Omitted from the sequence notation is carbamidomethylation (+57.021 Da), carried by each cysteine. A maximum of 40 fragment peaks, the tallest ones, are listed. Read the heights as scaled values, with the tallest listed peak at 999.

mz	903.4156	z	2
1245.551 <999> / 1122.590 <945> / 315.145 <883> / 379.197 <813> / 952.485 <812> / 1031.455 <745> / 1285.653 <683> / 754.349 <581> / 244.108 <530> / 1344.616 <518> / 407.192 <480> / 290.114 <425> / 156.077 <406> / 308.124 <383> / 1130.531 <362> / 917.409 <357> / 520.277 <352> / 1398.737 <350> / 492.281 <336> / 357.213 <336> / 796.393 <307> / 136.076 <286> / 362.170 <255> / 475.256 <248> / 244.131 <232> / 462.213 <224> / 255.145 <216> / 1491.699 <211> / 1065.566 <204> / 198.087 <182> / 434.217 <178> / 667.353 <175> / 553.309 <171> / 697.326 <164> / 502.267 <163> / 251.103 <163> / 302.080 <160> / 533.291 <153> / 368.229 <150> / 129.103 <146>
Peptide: GWAFVDVNYGGSTGYGR
Match confidence: 0.99
Monoisotopic mass: 1804.8169 Da
Precursor error: -0.1 ppm
Intensity explained: 41%
Cleavages seen: 9 of 16
Residues whose order the peaks leave open: G1-W2, G11-R17
Identified fragments:
1245.551 <999> = y12 / 1122.590 <945> = ? / 315.145 <883> = b3 / 379.197 <813> = ? / 952.485 <812> = ? / 1031.455 <745> = y10 / 1285.653 <683> = ? / 754.349 <581> = y8 / 244.108 <530> = b2 / 1344.616 <518> = y13 / 407.192 <480> = ? / 290.114 <425> = ? / 156.077 <406> = ? / 308.124 <383> = ? / 1130.531 <362> = y11 / 917.409 <357> = y9 / 520.277 <352> = ? / 1398.737 <350> = ? / 492.281 <336> = ? / 357.213 <336> = ? / 796.393 <307> = ? / 136.076 <286> = Y immonium / 362.170 <255> = internal FVD / 475.256 <248> = ? / 244.131 <232> = ? / 462.213 <224> = b4 / 255.145 <216> = ? / 1491.699 <211> = y14 / 1065.566 <204> = ? / 198.087 <182> = ? / 434.217 <178> = y4-H2O / 667.353 <175> = ? / 553.309 <171> = ? / 697.326 <164> = y7 / 502.267 <163> = ? / 251.103 <163> = ? / 302.080 <160> = ? / 533.291 <153> = ? / 368.229 <150> = ? / 129.103 <146> = ?
Another precursor seems to contribute: YSGVLYGLGVENGQIVH [z=2] - y1 (156.08), b2 (251.10), y2 (255.15), b3 (308.12), y3 (368.23), b4 (407.19), b5 (520.28), y5 (553.31), y6 (667.35), y7 (796.39), y9 (952.49), y10 (1065.57), y11 (1122.59), y12 (1285.65), y13 (1398.74)

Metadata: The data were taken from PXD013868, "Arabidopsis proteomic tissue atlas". Species of origin: Arabidopsis thaliana. The sample: strain: Columbia-0; genotype: wild type. Cleaved with trypsin. Acquisition details: instrument Q Exactive HF, fragmentation HCD.